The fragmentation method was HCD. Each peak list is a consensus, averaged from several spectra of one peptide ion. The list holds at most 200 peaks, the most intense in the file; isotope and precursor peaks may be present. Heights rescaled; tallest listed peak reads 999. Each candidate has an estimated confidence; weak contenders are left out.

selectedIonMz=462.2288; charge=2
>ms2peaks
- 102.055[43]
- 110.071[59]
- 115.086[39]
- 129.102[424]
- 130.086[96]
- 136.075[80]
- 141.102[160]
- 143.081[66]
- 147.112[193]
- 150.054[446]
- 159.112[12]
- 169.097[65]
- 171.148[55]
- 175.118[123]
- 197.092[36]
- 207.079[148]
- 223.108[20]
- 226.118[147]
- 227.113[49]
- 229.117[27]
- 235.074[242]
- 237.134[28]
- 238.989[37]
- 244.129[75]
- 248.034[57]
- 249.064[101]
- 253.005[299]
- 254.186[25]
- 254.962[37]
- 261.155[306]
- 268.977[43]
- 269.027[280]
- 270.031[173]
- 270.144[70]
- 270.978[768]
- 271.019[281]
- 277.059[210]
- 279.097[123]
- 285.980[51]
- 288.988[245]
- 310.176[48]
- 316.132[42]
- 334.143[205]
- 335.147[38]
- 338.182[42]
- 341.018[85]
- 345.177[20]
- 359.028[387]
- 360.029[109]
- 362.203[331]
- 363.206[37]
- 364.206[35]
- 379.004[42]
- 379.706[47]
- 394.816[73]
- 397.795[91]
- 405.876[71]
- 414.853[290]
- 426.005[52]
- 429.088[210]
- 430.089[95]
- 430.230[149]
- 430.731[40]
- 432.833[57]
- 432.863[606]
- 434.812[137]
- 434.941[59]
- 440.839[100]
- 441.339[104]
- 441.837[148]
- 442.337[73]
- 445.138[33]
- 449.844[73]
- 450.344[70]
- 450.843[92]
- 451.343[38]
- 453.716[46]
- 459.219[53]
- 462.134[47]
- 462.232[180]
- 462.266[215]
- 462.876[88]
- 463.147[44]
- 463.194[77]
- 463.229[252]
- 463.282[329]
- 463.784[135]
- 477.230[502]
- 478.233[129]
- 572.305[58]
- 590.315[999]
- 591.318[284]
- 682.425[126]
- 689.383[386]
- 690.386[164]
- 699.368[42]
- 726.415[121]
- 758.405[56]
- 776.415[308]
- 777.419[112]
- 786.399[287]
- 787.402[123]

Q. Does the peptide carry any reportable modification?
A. Yes. Present: oxidation on M1.

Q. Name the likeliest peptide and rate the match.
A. {"M(ox)SVLDTNK": 0.99}

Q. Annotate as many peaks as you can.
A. 590.315 (y5); 477.230 (y4); 129.102 (y1-H2O); 689.383 (y6); 362.203 (y3); 776.415 (y7); 261.155 (y2); 591.318 (y5 isotope); 235.074 (b2); 334.143 (b3); 147.112 (y1); 462.232 (p 2+); 690.386 (y6 isotope); 430.230 (p-CH4SO 2+); 207.079 (a2); 478.233 (y4 isotope); 777.419 (y7 isotope); 130.086 (y1-NH3); 244.129 (y2-NH3); 270.144 (b3-CH4SO); 572.305 (y5-H2O); 758.405 (y7-H2O); 459.219 (y4-H2O); 379.706 (y7-H2O 2+); 453.716 (p-NH3 2+); 316.132 (b3-H2O); 430.731 (p-CH4SO 2+ isotope); 335.147 (b3 isotope); 363.206 (y3 isotope); 345.177 (y3-NH3)